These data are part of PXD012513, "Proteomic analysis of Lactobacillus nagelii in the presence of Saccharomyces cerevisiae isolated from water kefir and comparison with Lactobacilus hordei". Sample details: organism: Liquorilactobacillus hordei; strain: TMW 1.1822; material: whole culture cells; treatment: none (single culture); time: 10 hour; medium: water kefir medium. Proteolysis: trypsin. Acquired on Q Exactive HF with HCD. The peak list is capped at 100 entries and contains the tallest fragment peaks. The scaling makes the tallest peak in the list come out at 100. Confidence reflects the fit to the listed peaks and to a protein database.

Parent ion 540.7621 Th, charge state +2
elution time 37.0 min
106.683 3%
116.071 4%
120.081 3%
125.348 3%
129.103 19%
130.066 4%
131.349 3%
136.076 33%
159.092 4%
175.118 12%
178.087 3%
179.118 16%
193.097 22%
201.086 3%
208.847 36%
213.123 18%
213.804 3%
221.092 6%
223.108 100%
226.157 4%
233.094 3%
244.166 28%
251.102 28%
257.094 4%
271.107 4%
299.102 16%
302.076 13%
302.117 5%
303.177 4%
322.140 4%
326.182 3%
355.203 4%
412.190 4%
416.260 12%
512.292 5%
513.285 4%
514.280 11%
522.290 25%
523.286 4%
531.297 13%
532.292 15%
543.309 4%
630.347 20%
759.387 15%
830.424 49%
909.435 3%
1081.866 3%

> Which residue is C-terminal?
It is lysine (K).

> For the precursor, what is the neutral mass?
1079.510 Da [(m/z − 1.00728) × 2].

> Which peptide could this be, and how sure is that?
SYAESVAEPK - confident, 99%

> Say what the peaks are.
y1-H2O 129.103, immonium Y 136.076, int(AE) 201.086, a2 223.108, y2-H2O 226.157, b2-H2O 233.094, y2 244.166, b2 251.102, b3 322.140, y5 543.309, y6 630.347, y7 759.387, y8 830.424

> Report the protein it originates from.
Fe-S cluster assembly protein SufD (BSQ49_06980, A0A3Q8C9M6, Liquorilactobacillus hordei), residues 13 to 22.

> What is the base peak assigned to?
The ion a2 gives the peak at m/z 223.108; it corresponds to the first 2 residues (SY), charge 1+, minus CO.

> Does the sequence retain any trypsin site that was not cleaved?
No, none.

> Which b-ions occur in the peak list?
b2 and b3.